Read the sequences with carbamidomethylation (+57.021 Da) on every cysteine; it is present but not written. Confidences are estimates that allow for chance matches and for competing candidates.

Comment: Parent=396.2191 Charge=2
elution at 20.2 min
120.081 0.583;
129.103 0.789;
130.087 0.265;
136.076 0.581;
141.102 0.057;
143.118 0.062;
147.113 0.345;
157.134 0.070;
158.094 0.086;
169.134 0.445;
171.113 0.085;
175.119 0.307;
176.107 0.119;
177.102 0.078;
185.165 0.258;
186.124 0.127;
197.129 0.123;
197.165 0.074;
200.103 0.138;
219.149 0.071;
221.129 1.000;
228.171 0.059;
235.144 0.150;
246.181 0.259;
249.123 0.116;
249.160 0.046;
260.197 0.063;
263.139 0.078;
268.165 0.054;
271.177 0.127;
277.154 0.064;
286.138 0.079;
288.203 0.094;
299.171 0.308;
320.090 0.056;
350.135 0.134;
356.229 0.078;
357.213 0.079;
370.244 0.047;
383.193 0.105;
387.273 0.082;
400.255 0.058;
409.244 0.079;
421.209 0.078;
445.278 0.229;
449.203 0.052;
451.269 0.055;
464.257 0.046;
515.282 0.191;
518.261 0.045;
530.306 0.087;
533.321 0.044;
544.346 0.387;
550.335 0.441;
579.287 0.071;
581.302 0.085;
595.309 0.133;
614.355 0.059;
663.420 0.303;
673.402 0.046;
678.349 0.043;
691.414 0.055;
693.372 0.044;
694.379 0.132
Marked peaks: 129.10 y1-H2O; 136.08 immonium Y; 169.13 a2; 147.11 y1; 130.09 y1-NH3; 246.18 y2; 350.14 int(ADY); 595.31 y5; 694.38 y6; 197.13 b2; 383.19 b4; 286.14 int(VAD); 409.24 y3; 228.17 y2-H2O; 268.17 b3; 449.20 int(VADY)
Match: PVADYVK
Certainty: firm, 99%
Other possibilities: none
Modifications: none | Elemental formula: C37H58N8O11 | Calculated monoisotopic mass: 790.4225 Da | Mass error: +1.4 ppm | Matched intensity: 35% | Bond coverage: 6 of 6 | Neutral mass: 790.424 Da | Order not fixed by the main ion series: none

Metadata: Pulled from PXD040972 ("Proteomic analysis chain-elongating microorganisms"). Experimental condition: organism: Clostridium kluyveri-dominated enrichment culture; material: cell pellet; medium: mineral medium. Digestion: trypsin. MS instrument: Q Exactive | fragmentation: HCD.